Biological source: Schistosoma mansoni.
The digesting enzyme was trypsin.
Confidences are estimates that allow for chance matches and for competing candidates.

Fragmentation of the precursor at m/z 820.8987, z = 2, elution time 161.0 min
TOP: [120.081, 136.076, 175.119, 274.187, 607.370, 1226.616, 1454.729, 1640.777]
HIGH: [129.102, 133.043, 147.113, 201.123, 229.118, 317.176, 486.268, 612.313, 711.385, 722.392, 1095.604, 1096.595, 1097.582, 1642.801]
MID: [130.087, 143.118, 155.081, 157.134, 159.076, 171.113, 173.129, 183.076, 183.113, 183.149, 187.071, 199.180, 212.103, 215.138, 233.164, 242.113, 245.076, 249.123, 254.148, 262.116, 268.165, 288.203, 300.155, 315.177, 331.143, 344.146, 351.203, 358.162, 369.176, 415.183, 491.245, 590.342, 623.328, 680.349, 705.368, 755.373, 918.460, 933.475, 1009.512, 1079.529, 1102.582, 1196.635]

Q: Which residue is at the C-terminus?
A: R, arginine.

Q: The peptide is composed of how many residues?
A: Its length is 13 residues.

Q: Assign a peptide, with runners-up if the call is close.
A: ADLDEFIDDYLRR, firm

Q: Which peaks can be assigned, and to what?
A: 120.081 (imm. F) | 136.076 (imm. Y) | 159.076 (a2) | 175.119 (y1) | 187.071 (b2) | 300.155 (b3) | 344.146 (internal DLD) | 358.162 (internal LDE) | 415.183 (b4) | 590.342 (y4-17) | 607.370 (y4) | 705.368 (y5-17) | 722.392 (y5) | 933.475 (y7-17) | 1097.582 (y8) | 1226.616 (y9) | 1454.729 (y11)